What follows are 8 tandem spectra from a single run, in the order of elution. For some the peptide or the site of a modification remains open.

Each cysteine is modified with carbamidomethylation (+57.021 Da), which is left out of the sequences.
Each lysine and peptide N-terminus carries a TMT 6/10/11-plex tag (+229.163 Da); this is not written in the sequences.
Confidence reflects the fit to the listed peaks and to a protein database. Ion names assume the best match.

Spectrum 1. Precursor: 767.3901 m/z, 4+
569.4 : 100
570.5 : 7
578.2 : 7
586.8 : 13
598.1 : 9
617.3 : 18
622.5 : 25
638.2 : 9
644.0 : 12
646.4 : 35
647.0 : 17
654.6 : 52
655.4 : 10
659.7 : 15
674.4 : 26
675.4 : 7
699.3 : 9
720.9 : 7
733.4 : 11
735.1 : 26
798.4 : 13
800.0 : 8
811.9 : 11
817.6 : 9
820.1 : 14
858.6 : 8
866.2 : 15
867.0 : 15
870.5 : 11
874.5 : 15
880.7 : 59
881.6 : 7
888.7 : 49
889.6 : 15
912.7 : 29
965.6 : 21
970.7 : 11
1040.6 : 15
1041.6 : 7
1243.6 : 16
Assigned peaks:
569.4  y10++
888.7  b17++
646.4  y12++
912.7  y18++
674.4  y5
735.1  b14++
622.5  b11++
965.6  b19++
617.3  y4
1243.6  b11
1040.6  y9
820.1  b16++
586.8  b10++ or b17-H2O+++
870.5  y7
699.3  b13++
817.6  b25+++
598.1  y11++
800.0  y15++
1041.6  y9 M+1
675.4  y5 M+1
Proposed sequence: GDRGENGSP(+15.99)GAPGAP(+15.99)GHPGPP(+15.99)GPVGPSGK (very low); or GDRGENGSP(+15.99)GAPGAPGHP(+15.99)GPP(+15.99)GPVGPSGK (very low)
The site of the modification is ambiguous.

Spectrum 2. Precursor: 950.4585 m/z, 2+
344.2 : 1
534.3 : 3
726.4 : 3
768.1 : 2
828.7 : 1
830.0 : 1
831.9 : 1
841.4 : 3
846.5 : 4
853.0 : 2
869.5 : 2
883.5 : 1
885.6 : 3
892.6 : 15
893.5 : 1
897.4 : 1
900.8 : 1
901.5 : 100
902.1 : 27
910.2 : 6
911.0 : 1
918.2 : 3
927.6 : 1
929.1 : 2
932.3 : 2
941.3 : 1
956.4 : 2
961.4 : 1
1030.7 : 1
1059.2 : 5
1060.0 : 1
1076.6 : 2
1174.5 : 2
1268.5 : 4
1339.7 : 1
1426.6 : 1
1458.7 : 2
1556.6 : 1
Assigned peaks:
901.5  p-H3PO4++
1268.5  b11-H3PO4
846.5  y7-H3PO4
841.4  b6
534.3  y3
726.4  b5
1174.5  y9
956.4  b7
1076.6  y9-H3PO4
1458.7  y13-H3PO4
344.2  b1
1339.7  b12-H3PO4
1426.6  b13-H3PO4
961.4  y8-H3PO4
Proposed sequence: NPLGDDDAS(+79.97)ATASK (low); or NPLGDDDASAT(+79.97)ASK (low)
The site of the modification is ambiguous.

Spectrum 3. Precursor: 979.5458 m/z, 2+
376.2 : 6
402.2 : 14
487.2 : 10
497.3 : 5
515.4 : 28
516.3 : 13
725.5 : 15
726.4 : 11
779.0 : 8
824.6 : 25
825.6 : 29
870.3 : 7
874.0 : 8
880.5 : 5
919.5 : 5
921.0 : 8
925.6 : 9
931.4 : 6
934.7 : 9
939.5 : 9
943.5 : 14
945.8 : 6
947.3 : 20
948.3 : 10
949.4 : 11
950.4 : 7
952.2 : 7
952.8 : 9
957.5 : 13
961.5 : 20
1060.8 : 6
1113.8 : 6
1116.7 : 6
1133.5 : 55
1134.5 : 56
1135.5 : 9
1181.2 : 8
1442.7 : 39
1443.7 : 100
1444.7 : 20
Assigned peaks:
1133.5  y7
1442.7  y10
515.4  b3
824.6  b6
725.5  b5
402.2  b2
516.3  b3 M+1
487.2  a3 or y2-NH3
376.2  y1
497.3  b3-H2O
Proposed sequence: ATIPLVPNEECQK isolated at M+1 (medium)

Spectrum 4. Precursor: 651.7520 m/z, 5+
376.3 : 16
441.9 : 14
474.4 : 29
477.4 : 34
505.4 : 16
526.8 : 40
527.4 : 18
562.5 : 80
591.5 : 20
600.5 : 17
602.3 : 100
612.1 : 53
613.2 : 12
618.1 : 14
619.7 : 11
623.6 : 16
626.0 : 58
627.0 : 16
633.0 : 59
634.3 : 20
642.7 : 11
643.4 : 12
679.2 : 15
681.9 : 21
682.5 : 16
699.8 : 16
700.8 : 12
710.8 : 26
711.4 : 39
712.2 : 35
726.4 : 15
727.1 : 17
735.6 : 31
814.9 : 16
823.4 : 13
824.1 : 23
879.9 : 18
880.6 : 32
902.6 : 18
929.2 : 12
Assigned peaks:
591.5  y10++
902.6  y18++
527.4  y2
600.5  b4
376.3  y1
Proposed sequence: LASVPAGGAVAVSAAPGSAAPAAGSAPAAAEEK with a sodium ion in place of a proton (+21.982 Da); the site is not settled (low); or PSDAPKQEERGTSQVSSPSQPPEK isolated at M+1 (very low)
Different peptides fit this precursor.

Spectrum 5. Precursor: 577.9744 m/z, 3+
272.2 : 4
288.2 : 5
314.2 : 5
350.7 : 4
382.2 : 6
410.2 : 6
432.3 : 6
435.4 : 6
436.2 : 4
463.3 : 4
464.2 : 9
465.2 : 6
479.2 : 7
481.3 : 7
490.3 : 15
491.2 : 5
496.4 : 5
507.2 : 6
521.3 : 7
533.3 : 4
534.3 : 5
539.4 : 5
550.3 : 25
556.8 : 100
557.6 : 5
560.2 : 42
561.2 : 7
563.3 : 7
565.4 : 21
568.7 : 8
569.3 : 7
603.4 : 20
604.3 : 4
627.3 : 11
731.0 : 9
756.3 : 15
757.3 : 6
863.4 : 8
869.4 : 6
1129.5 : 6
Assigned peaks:
565.4  y8++
603.4  b3
490.3  y3 or b2
756.3  y5
627.3  y4
731.0  b9++
863.4  b5
757.3  y5 M+1
435.4  y6++
1129.5  y8
869.4  y6
432.3  b5++
314.2  y4++
604.3  b3 M+1
272.2  y2
Proposed sequence: M(+15.99)LIPYIEHW(+31.99)PR (fairly high)

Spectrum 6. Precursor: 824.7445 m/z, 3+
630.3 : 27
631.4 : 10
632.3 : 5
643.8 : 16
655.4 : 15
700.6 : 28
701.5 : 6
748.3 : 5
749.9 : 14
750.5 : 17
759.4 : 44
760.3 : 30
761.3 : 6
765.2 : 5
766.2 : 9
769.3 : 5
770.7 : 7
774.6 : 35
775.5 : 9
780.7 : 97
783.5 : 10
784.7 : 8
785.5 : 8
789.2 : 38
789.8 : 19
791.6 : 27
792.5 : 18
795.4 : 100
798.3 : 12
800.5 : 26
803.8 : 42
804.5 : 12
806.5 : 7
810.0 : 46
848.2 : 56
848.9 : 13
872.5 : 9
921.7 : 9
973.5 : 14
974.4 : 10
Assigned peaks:
848.2  b14-H2O++
759.4  y6
700.6  b11++
630.3  y5
800.5  b13++
643.8  b10++
655.4  b5
973.5  y8 or y16++
749.9  b12++
631.4  y5 M+1
872.5  y7
921.7  b15++
Proposed sequence: AAGPEPEM(+15.99)EELVTIEPVCVR isolated at M+1 (medium); or AAGPEP(+15.99)EMEELVTIEPVCVR isolated at M+1 (very low)
The site of the modification is ambiguous.

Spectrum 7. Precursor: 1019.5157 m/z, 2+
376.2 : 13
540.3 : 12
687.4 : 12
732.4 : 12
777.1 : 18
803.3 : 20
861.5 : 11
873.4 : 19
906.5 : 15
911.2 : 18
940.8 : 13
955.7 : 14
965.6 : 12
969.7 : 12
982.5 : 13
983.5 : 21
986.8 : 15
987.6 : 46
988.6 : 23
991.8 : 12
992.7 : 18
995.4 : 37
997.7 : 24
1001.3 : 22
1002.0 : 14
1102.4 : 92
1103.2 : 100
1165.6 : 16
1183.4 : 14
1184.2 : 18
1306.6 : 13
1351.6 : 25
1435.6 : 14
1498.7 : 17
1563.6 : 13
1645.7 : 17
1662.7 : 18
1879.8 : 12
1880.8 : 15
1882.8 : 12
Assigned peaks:
987.6  b6
1351.6  y9
988.6  b6 M+1
873.4  b5
1662.7  b11
1645.7  y11 or b11-NH3
1498.7  y10
1165.6  y7
1435.6  b9
376.2  y1
1563.6  b10
1306.6  b8
732.4  y4
540.3  b2
687.4  b3
861.5  y5
Proposed sequence: YFFGENW(+3.99)EEQVK (fairly high)

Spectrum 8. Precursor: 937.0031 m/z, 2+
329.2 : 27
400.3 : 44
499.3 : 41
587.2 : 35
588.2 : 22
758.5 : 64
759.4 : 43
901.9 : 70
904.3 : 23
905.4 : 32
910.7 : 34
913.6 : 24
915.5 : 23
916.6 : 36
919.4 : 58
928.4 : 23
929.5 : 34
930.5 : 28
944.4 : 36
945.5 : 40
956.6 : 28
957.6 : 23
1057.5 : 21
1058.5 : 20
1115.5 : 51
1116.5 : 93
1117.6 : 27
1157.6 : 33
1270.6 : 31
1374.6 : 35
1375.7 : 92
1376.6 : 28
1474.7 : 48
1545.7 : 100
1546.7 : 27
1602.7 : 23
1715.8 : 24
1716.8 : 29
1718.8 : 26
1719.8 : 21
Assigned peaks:
758.5  b6
1115.5  y9
400.3  b2
499.3  b3
944.4  b8
1374.6  y12
587.2  y4-NH3
929.5  y7
329.2  b1
1057.5  b9
Proposed sequence: VAVGSDADLVIW(+31.99)NPR (very low)

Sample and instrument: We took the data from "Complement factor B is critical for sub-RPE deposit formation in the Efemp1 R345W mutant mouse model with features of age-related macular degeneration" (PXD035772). The sample was prepared from Mus musculus. Protease for the digest: trypsin. Mass spectrometer Orbitrap Fusion Lumos, fragmentation CID. MS2 resolution: low (0.5 m/z tolerance).